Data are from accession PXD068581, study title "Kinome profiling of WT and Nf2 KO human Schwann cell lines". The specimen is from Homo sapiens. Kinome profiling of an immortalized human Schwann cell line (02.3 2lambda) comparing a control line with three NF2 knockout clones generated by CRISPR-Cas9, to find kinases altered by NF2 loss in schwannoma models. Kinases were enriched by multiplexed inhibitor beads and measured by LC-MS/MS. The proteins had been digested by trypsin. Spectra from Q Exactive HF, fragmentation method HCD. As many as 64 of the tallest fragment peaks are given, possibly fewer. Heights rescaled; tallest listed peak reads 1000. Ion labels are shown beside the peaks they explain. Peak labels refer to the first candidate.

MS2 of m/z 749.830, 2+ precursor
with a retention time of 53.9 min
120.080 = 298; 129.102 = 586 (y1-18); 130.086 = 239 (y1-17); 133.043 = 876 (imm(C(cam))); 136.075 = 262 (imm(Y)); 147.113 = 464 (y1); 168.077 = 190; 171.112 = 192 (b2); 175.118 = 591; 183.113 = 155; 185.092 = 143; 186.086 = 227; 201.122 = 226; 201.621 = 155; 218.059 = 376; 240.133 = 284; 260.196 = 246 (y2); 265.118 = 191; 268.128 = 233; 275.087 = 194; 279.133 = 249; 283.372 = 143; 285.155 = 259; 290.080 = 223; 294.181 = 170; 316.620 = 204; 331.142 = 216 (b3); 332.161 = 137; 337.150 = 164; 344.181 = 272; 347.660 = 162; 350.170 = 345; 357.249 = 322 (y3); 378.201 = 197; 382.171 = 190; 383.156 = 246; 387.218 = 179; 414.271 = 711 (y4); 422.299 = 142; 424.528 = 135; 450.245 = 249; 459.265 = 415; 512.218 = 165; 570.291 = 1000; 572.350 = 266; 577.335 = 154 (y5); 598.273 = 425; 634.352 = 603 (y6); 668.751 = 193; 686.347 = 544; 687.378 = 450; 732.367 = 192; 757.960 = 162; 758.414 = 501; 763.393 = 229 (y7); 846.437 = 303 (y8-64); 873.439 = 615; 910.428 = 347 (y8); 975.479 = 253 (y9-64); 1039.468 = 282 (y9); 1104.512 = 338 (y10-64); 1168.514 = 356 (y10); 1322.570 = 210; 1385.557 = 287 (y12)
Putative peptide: LGC[+57.0215]EEM[+15.9949]EGYGPLK
Estimated confidence: near certain, 99%
Mods: carbamidomethylation on C3 and oxidation on M6
Elemental formula: C63H99N15O23S2
Explained intensity: 38%
Cleavages seen: 12 of 12
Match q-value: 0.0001
Measured neutral mass: 1497.645 Da